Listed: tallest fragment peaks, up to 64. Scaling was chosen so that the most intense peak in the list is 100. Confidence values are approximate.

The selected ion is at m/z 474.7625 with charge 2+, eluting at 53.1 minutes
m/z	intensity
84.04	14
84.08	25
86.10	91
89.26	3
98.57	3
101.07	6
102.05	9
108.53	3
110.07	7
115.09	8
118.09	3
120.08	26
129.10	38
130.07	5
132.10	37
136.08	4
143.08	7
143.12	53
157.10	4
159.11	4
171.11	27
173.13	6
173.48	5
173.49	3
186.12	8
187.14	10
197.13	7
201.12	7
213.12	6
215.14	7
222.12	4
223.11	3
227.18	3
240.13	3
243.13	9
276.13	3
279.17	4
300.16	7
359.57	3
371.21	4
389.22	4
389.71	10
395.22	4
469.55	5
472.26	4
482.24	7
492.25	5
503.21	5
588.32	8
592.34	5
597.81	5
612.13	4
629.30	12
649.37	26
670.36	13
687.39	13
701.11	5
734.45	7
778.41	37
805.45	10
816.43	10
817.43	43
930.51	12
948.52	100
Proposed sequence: GLEGGKQFL
Confidence: 99%
Alternative assignments: none
PTMs: none; Chemical formula: C43H69N11O13; Species: Homo sapiens; Neutral mass: 947.510 Da
Peak assignments:
- imm. E-H2O, 84.04
- imm. K-NH3, 84.08
- imm. L/I, 86.10
- imm. Q, 101.07
- imm. E, 102.05
- imm. F, 120.08
- y1, 132.10
- a2, 143.12
- b2, 171.11
- GK internal, 186.12
- LE-CO internal, 215.14
- LE internal, 243.13
- QF internal, 276.13
- y2, 279.17
- b3, 300.16
- GGKQ internal, 371.21
- y3-H2O, 389.22
- y7^2+, 389.71
- y5, 592.34
- y6, 649.37
- b7, 670.36
- y7, 778.41
- b8, 817.43
- p, 948.52

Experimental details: The sample was prepared from Homo sapiens. Sample details: run type: fraction series; strain: SK-N-MC expressing HLA-A*02:01; material: cells; health: Ewing sarcoma; treatment: untreated; extract: HLA class I peptides (bb7.2 immunoprecipitation); fraction: 10. Which protease was used? None; the peptides were measured undigested. Data acquired on Orbitrap Fusion.